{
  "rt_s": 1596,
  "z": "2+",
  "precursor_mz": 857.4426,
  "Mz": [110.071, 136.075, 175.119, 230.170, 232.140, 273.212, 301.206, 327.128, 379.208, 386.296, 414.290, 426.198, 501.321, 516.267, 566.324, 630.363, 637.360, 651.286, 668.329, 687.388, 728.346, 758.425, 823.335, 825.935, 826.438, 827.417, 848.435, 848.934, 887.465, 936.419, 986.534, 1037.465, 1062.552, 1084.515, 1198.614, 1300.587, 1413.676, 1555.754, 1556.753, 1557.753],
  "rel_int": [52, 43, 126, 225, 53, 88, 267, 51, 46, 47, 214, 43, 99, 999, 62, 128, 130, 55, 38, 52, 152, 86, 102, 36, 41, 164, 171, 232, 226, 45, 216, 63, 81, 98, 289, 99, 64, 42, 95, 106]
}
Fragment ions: y(1) +R = 175.119, y(2) +G = 232.140, y(3) +F = 379.208, y(4) +H = 516.267, y(6) +PD = 728.346, y(7) +V = 827.417, y(10) +GAE = 1084.515, y(12) +SE = 1300.587, y(13) +L = 1413.676, b(1) +(tmt)-A = 301.206, b(2) +L = 414.290, b(3) +S = 501.321, b(4) +E = 630.363, b(5) +G = 687.388, b(6) +A = 758.425, b(7) +E = 887.465, b(8) +V = 986.534, b(10) +PD = 1198.614, a(1) = 273.212, a(2) = 386.296, parent-H2O++ = 848.435, parent-NH3++ = 848.934, immonium H = 110.071, tag ion = 230.170
Peptide: (tmt)-ALSEGAEVPDHFGR
Probability correct: 99%
Molecular formula: C72[13C]4H117N20[15N]O24
Theoretical neutral mass: 1712.8685 Da
Backbone bonds with an ion: 12 of 13
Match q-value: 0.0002
Protein: sulfate adenylyltransferase (sat, A0A6P1ZKR7)
Protein positions: 383-396
Neutral mass: 1712.871 Da
Looks chimeric with: (tmt)-HAQAPGVGDPDNFTLGDC(cam)STQR (3+, m/z 858.07): b(3) = 566.324, b(4) = 637.360, y(5) = 651.286, y(7) = 823.335, y(8) = 936.419, y(9) = 1037.465, b(9) = 1062.552

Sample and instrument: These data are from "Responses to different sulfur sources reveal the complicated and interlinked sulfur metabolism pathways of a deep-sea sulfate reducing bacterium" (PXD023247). The origin of the sample is Oceanidesulfovibrio marinus. Sample conditions: run type: fraction series; strain: CS1; material: cells. Proteolysis: trypsin. Acquisition details: instrument Q Exactive Plus, fragmentation HCD.